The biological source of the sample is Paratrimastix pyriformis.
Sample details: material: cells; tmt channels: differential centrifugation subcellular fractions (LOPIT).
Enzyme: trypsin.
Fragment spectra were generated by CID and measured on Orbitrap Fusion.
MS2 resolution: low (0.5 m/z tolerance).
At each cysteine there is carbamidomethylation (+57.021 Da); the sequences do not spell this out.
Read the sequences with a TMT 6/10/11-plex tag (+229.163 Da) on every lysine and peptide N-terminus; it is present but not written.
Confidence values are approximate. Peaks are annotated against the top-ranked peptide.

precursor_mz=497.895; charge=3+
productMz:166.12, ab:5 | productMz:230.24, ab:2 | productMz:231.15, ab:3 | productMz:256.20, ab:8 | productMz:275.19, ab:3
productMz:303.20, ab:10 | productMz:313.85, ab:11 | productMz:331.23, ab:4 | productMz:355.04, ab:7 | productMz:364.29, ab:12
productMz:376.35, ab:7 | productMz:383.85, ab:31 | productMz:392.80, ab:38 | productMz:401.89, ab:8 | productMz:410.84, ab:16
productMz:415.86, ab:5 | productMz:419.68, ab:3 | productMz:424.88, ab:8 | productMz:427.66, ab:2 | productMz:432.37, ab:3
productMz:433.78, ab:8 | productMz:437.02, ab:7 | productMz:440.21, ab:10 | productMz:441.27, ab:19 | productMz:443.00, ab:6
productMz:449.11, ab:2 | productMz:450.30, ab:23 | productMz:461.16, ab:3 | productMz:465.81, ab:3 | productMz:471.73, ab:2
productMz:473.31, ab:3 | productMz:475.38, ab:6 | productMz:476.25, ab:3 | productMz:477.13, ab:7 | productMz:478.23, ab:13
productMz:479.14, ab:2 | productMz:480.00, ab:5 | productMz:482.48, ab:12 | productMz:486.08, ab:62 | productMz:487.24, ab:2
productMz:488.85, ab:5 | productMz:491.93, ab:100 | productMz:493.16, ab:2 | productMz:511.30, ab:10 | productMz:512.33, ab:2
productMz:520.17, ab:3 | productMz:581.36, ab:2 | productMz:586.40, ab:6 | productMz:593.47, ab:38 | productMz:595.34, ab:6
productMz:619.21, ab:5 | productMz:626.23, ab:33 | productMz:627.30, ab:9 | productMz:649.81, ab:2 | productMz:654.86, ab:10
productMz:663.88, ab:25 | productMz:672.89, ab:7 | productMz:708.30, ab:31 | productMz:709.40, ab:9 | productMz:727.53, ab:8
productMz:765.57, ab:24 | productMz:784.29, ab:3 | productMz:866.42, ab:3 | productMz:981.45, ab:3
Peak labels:
y1	166.12
y2	303.20
y5²⁺	313.85
b1	331.23
y6²⁺	364.29
y7²⁺	392.80
b6-H2O²⁺	424.88
b6²⁺	433.78
y3	440.21
y8-H2O²⁺	441.27
y8²⁺ or a2	450.30
b2	478.23
b2 M+1	479.14
b7-H2O²⁺	482.48
y4	511.30
y4 M+1	512.33
y10²⁺	581.36
b3	593.47
b9²⁺	595.34
y5	626.23
y5 M+1	627.30
b10-H2O²⁺	654.86
b10²⁺	663.88
b4	708.30
b4 M+1	709.40
y6	727.53
b5	765.57
y7	784.29
b6	866.42
b7	981.45
Peptide call: TFDDGTDAHHF
Certainty: firm
Modified residues: only the fixed ones
Calculated mass: 1490.6629 Da
Backbone bonds with an ion: 10 of 10
From protein: 60S ribosomal protein RL27 (PAPYR_1098, A0ABQ8UVH3)
Location: 27-37
Residues whose order the peaks leave open: none